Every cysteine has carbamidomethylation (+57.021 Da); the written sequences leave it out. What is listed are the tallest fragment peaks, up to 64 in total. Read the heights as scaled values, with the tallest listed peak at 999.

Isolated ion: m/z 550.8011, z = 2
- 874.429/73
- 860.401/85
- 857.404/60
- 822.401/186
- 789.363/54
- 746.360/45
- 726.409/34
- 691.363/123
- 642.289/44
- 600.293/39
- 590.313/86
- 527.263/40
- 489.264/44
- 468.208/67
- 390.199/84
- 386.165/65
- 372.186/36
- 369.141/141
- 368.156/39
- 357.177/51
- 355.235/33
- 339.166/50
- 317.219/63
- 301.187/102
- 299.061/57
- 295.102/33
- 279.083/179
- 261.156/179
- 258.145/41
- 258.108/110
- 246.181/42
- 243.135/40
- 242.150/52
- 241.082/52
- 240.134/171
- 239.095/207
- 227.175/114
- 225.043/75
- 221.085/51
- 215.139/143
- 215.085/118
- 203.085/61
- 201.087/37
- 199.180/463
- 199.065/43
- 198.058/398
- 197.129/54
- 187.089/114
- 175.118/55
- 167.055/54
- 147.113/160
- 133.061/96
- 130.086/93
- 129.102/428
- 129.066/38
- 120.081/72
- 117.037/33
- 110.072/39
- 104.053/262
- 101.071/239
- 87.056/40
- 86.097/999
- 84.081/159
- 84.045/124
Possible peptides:
#1 LLAGGEGLDQK (confidence 90%)
PTMs: none | Chemical formula: C47H81N13O17 | Precursor mass error: +0.3 ppm | Share of listed intensity explained: 44% | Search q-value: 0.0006 | Stretches of unproven order: A3-G4, G5-L8, D9-Q10
Annotation: 86.097 [immonium L/I], 199.180 [a2], 129.102 [y1-H2O], 101.071 [immonium Q], 147.113 [y1], 84.081 [immonium K-NH3], 84.045 [immonium E-H2O], 227.175 [b2], 130.086 [y1-NH3], 390.199 [y3], 874.429 [y9], 857.404 [y9-NH3], 242.150 [int. LAG], 357.177 [int. LDQ], 258.145 [y2-NH3], 372.186 [y3-H2O], 355.235 [b4]
Probably mixed in: MM[Oxidation]MTSGEAVK/2 at m/z 550.74, with 246.181 [y2], 279.083 [b2], 317.219 [y3], 590.313 [y6], 691.363 [y7], 822.401 [y8]

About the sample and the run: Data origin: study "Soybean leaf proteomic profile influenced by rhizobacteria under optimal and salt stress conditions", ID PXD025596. organism=Glycine max. Recorded for this sample: material: leaf; setting: growth chamber, vermiculite; time: 28 days after planting. The proteins were cleaved with trypsin. For these measurements the instrument was Q Exactive HF.